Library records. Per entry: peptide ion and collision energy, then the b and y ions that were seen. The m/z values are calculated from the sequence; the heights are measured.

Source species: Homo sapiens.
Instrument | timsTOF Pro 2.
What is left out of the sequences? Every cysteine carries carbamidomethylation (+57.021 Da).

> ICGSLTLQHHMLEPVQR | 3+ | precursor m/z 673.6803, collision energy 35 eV
    499.299 18 [y4]
    505.266 20 [y8++]
    531.260 12 [b5]
    573.795 23 [y9++]
    574.287 16 [b10++]
    632.307 9 [b6]
    694.367 15 [y11++]
    741.425 9 [y6]
    744.891 17 [y12++]
    745.391 16 [b7]
    801.433 19 [y13++]
    844.949 2 [y14++]
    872.466 35 [y7]
    873.450 24 [b8]
    873.459 100 [y15++]
    953.475 25 [y16++]
    1009.525 10 [y8]
    1010.509 11 [b9]
    1146.584 8 [y9]

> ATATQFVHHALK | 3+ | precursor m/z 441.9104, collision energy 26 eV
    331.234 9 [y3]
    352.714 24 [y6++]
    426.248 19 [y7++]
    468.293 19 [y4]
    490.277 31 [y8++]
    540.801 26 [y9++]
    576.320 100 [y10++]
    589.309 25 [b11++]
    605.352 24 [y5]
    626.844 43 [y11++]
    704.420 32 [y6]
    851.489 26 [y7]
    979.547 27 [y8]
    1080.595 10 [y9]

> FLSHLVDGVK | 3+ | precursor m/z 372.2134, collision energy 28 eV
    303.203 72 [y3]
    349.205 86 [b6++]
    384.224 64 [y7++]
    418.230 84 [y4]
    427.740 63 [y8++]
    484.282 38 [y9++]
    517.298 100 [y5]
    630.382 60 [y6]
    767.441 51 [y7]
    854.473 37 [y8]
    869.452 47 [b8]

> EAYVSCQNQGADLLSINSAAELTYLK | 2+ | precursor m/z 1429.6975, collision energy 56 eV
    524.308 69 [y4]
    550.251 69 [b5]
    637.392 83 [y5]
    766.435 12 [y6]
    838.340 64 [b7]
    952.383 81 [b8]
    1208.500 100 [b11]
    1222.668 51 [y11]
    1309.700 60 [y12]
    1422.784 26 [y13]
    1436.611 49 [b13]

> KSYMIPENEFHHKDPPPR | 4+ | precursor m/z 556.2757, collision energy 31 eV
    466.277 77 [y4]
    623.322 70 [b5]
    687.339 63 [y11++]
    709.399 55 [y6]
    751.860 100 [y12++]
    846.458 47 [y7]

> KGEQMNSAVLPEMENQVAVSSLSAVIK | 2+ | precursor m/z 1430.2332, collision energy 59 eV
    688.308 58 [b6]
    717.451 82 [y7]
    775.340 100 [b7]
    804.483 87 [y8]
    846.377 79 [b8]
    903.551 82 [y9]
    945.446 59 [b9]
    974.588 82 [y10]
    1058.530 24 [b10]

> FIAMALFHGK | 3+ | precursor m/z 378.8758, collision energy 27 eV
    341.193 77 [y3]
    488.262 26 [y4]
    601.346 48 [y5]
    672.383 100 [y6]
    803.423 26 [y7]
    874.460 37 [y8]

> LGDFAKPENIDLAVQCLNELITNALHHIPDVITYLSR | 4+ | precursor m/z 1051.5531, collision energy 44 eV
    433.208 36 [b4]
    504.245 56 [b5]
    600.798 53 [b11++]
    632.340 100 [b6]
    657.340 80 [b12++]
    692.859 81 [b13++]
    742.393 89 [b14++]
    806.422 77 [b15++]
    858.436 65 [b8]
    874.976 52 [y15++]
    886.438 34 [b16++]
    925.500 38 [y16++]
    972.479 81 [b9]
    982.042 85 [y17++]
    1038.584 51 [y18++]
    1063.578 94 [y9]
    1064.523 68 [b19++]
    1103.105 47 [y19++]
    1121.065 51 [b20++]
    1160.126 46 [y20++]
    1200.589 52 [b11]
    1216.668 23 [y21++]
    1296.684 77 [y22++]
    1313.674 35 [b12]
    1360.713 80 [y23++]
    1384.711 33 [b13]
    1483.779 54 [b14]

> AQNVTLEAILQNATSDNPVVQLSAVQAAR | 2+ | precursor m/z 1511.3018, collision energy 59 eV
    317.193 7 [y3]
    544.320 100 [y5]
    615.357 39 [y6]
    702.389 18 [y7]
    756.389 51 [b7]
    815.473 80 [y8]
    827.426 29 [b8]
    940.510 52 [b9]
    943.532 52 [y9]
    1053.594 23 [b10]
    1181.652 68 [b11]
    1295.695 52 [b12]
    1554.812 44 [b15]